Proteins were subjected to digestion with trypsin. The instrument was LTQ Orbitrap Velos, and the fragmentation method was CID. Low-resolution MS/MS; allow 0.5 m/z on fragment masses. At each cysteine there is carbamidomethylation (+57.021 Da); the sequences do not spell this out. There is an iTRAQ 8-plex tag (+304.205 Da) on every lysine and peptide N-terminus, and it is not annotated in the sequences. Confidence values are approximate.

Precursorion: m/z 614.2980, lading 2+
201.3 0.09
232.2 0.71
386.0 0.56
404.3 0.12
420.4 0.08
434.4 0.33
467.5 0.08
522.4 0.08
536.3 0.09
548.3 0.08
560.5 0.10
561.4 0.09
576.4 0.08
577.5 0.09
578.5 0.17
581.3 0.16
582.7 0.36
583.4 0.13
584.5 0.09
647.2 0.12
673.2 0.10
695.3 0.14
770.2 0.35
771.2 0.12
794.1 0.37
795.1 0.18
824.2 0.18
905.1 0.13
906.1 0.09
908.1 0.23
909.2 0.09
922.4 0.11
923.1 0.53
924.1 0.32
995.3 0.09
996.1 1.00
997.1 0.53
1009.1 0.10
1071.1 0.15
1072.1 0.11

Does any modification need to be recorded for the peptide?
No modification to report.

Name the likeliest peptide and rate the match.
EFNEGDGR
Match confidence: 0.99
Other contenders: n/a

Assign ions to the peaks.
232.2 [y2]; 404.3 [y4]; 647.2 [y6]; 794.1 [y7]; 434.4 [b1]; 581.3 [b2]; 695.3 [b3]; 824.2 [b4]; 795.1 [y7 M+1]

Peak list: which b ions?
b1, b2, b3 and b4.

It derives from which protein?
WD repeat domain 33 (Wdr33, A0ABK0M9S0, Rattus norvegicus), residues 1054 to 1061.

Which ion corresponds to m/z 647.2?
The peak at m/z 647.2 is the ion y6, which here means the last 6 residues (NEGDGR), charge 1+.

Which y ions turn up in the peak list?
y2, y4, y6 and y7.